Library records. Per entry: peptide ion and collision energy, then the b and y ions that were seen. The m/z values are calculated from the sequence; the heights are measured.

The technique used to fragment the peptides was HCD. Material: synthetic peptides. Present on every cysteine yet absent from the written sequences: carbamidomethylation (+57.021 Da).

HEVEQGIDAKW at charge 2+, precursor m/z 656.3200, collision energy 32
    205.097,120 y1
    267.109,999 b2
    312.143,60 b5^2
    333.192,460 y2
    340.654,70 b6^2
    366.177,360 b3
    404.229,260 y3
    454.709,20 b8^2
    495.220,370 b4
    519.256,150 y4
    554.275,30 b10^2
    623.278,360 b5
    680.300,619 b6
    689.362,80 y6
    793.384,320 b7
    817.420,40 y7
    908.411,899 b8
    946.463,110 y8
    979.448,599 b9
    1045.531,250 y9
    1107.543,50 b10
    1174.574,130 y10

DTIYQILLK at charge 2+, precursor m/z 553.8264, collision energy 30
    147.113,120 y1
    217.082,310 b2
    260.197,130 y2
    330.166,70 b3
    373.281,120 y3
    445.789,40 y7^2
    486.365,130 y4
    614.424,220 y5
    621.288,20 b5
    734.372,20 b6
    777.487,999 y6
    890.571,340 y7

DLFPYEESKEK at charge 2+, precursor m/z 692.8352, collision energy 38
    147.113,120 y1
    229.118,999 b2
    276.155,140 y2
    376.187,30 b3
    404.250,170 y3
    456.719,40 y7^2
    491.282,350 y4
    505.245,390 y8^2
    578.780,50 y9^2
    620.325,220 y5
    749.368,330 y6
    912.431,410 y7
    1009.484,629 y8
    1156.552,60 y9

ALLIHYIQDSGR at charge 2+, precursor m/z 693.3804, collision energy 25
    175.119,20 y1
    185.128,190 b2
    232.140,20 y2
    298.213,559 b3
    319.172,320 y3
    411.297,130 b4
    434.199,80 y4
    488.236,849 y8^2
    544.778,450 y9^2
    548.355,290 b5
    562.258,160 y5
    601.320,480 y10^2
    657.862,70 y11^2
    675.342,320 y6
    711.419,210 b6
    824.503,100 b7
    838.405,689 y7
    952.561,30 b8
    975.464,999 y8
    1067.588,190 b9
    1088.548,200 y9
    1201.632,70 y10

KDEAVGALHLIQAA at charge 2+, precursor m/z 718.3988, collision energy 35
    161.092,30 y2
    244.129,130 b2
    289.151,90 y3
    373.172,50 b3
    402.235,20 y4
    444.209,60 b4
    461.243,999 b9^2
    517.785,440 b10^2
    543.277,80 b5
    574.327,120 b11^2
    600.299,20 b6
    638.356,100 b12^2
    652.378,50 y6
    671.336,70 b7
    673.875,40 b13^2
    784.420,320 b8
    893.520,70 y9
    921.479,140 b9
    992.589,20 y10
    1034.563,110 b10
    1147.647,80 b11

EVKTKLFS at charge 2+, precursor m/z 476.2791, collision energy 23
    229.118,250 b2
    253.118,500 y2
    362.224,624 y6^2
    411.758,874 y7^2
    423.758,250 b7^2
    458.261,624 b4
    595.345,375 y5
    699.440,250 b6
    723.440,999 y6

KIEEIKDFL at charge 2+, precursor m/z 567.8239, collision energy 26
    132.102,97 y1
    242.186,277 b2
    279.170,347 y2
    371.229,166 b3
    394.197,55 y3
    428.742,194 b7^2
    500.271,166 b4
    502.277,999 b8^2
    503.776,28 y8^2
    522.292,361 y4
    613.356,416 b5
    635.376,236 y5
    741.451,291 b6
    764.419,222 y6
    856.477,319 b7
    893.461,999 y7
    1003.546,83 b8
    1006.546,596 y8

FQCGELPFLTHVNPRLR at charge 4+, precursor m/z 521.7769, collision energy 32
    175.119,50 y1
    276.134,150 b2
    297.847,20 y7^3
    331.530,20 y8^3
    369.224,20 y9^3
    377.738,40 y6^2
    418.247,10 y10^3
    436.165,30 b3
    446.267,110 y7^2
    450.598,270 y11^3
    488.293,60 y12^3
    493.186,10 b4
    496.791,290 y8^2
    541.357,20 y4
    553.333,330 y9^2
    603.658,20 y15^3
    622.229,60 b5
    626.867,260 y10^2
    655.400,30 y5
    675.394,999 y11^2
    731.936,120 y12^2
    735.313,50 b6
    754.468,20 y6
    796.457,50 y13^2
    824.968,60 y14^2

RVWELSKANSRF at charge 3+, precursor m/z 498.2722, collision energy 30
    166.086,105 y1
    361.701,210 y6^2
    405.217,158 y7^2
    409.219,105 y3
    442.256,105 b3
    461.759,158 y8^2
    485.777,158 b8^2
    523.262,421 y4
    571.299,736 b4
    594.299,999 y5
    684.383,421 b5
    722.394,210 y6
    771.415,368 b6
    809.426,210 y7

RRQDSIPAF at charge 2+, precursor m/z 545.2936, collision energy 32
    166.086,80 y1
    237.123,80 y2
    278.651,939 b4^2
    313.210,60 b2
    322.167,350 b5^2
    334.176,999 y3
    378.709,380 b6^2
    427.236,270 b7^2
    441.268,20 b3
    447.260,50 y4
    462.754,390 b8^2
    534.292,30 y5
    556.295,330 b4
    643.327,40 b5
    756.411,210 b6
    933.479,20 y8